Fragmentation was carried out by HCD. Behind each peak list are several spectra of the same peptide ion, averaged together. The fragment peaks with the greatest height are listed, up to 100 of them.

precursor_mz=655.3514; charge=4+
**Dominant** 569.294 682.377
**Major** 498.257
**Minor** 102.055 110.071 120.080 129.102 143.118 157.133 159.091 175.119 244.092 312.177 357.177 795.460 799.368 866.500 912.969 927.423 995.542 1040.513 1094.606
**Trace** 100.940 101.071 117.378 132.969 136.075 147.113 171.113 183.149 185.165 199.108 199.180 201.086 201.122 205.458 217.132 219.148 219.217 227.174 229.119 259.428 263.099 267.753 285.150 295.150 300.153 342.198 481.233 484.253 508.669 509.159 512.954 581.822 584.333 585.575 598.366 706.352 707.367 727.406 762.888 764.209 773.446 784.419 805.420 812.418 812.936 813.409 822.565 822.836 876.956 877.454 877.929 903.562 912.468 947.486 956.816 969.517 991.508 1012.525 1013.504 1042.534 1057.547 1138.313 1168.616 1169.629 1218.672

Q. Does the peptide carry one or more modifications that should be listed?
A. No, none to report.

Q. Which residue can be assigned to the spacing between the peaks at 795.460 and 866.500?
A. The gap is 71.040, which matches alanine (A), residue mass 71.037.

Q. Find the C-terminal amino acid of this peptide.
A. Arginine (R).

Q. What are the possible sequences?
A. TPERWEQLKDQIVEALLAWHR
Chance of being right: 99%

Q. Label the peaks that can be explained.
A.
- Imm-Q, 101.07
- Imm-E, 102.06
- Imm-H, 110.07
- Imm-W, 159.09
- a(2), 171.11
- y(1), 175.12
- b(2), 199.11
- int LL-CO, 199.18
- int EA, 201.09
- int VE-CO, 201.12
- int LL, 227.17
- int VE, 229.12
- int DQ, 244.09
- y(4)(2+), 285.15
- y(2)-NH3, 295.15
- a(3), 300.15
- y(2), 312.18
- int IVE, 342.20
- int DQI, 357.18
- y(3)-NH3, 481.23
- b(4), 484.25
- y(3), 498.26
- y(4), 569.29
- y(5), 682.38
- b(11)(2+), 706.35
- b(12)(2+), 762.89
- y(6), 795.46
- b(6), 799.37
- y(7), 866.50
- b(14)(2+), 876.96
- b(14)(2+)+i, 877.45
- b(15)(2+), 912.47
- b(15)(2+)+i, 912.97
- b(7), 927.42
- y(8), 995.54
- a(8), 1012.53
- b(8), 1040.51
- y(9), 1094.61
- b(9), 1168.62
- b(9)+i, 1169.63